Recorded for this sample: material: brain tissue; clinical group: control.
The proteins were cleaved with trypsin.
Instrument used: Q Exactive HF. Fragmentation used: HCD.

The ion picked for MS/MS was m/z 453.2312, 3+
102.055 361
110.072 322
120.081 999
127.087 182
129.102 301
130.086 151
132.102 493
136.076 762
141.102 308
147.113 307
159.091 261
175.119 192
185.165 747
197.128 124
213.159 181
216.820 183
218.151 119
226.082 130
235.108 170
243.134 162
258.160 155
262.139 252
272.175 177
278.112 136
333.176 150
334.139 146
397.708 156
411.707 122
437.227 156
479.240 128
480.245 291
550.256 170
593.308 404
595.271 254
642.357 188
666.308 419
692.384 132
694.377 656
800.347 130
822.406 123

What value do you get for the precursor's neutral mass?
1356.672 Da [(m/z − 1.00728) × 3].

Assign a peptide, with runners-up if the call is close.
- KYGPFVADFADK, 0.99

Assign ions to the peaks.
{"imm(F)": 120.08, "y1-H2O": 129.10, "y1-NH3": 130.09, "imm(Y)": 136.08, "y1": 147.11, "y2": 262.14, "y3": 333.18, "internal ADF": 334.14, "y4": 480.25, "b5": 593.31, "y5": 595.27, "y6": 666.31}

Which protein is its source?
ATP synthase peripheral stalk subunit b, mitochondrial (ATP5PB, P24539), residues 115 to 126.

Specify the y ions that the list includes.
y1, y2, y3, y4, y5 and y6.

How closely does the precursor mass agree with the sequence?
That is an error of +0.3 ppm, since the calculated m/z is 453.2311.

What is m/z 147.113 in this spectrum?
The identity of the m/z 147.113 peak is y1: the last residue (K), charge 1+.